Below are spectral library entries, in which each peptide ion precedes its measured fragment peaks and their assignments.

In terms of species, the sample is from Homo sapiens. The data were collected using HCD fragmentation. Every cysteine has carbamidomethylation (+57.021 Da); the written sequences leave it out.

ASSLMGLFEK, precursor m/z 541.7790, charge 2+
1) {83.061, 100}
2) {84.081, 82} (immonium K-17)
3) {86.097, 597} (immonium L/I)
4) {104.053, 150} (immonium M)
5) {110.071, 47}
6) {113.071, 106}
7) {120.081, 214} (immonium F)
8) {129.102, 159} (y1-18)
9) {130.086, 75} (y1-17)
10) {131.081, 354} (a2)
11) {136.075, 56}
12) {141.065, 61} (b2-18)
13) {147.112, 176} (y1)
14) {155.118, 89}
15) {159.076, 275} (b2)
16) {173.128, 349} (internal SL-28)
17) {183.076, 46}
18) {201.102, 53}
19) {201.123, 117} (internal SL)
20) {210.087, 136}
21) {228.097, 394} (b3-18)
22) {246.108, 77} (b3)
23) {258.144, 125} (y2-18)
24) {270.144, 65}
25) {276.155, 146} (y2)
26) {277.118, 76} (internal FE)
27) {302.152, 92} (internal LMG)
28) {313.187, 62}
29) {314.151, 51}
30) {318.181, 76} (internal GLF)
31) {331.197, 57}
32) {341.180, 92} (b4-18)
33) {423.223, 311} (y3)
34) {453.740, 133} (y8-18^2)
35) {536.308, 96} (y4)
36) {593.328, 721} (y5)
37) {724.368, 1000} (y6)
38) {837.451, 272} (y7)
39) {924.482, 393} (y8)
40) {1011.512, 67} (y9)
Estimated probability: 99%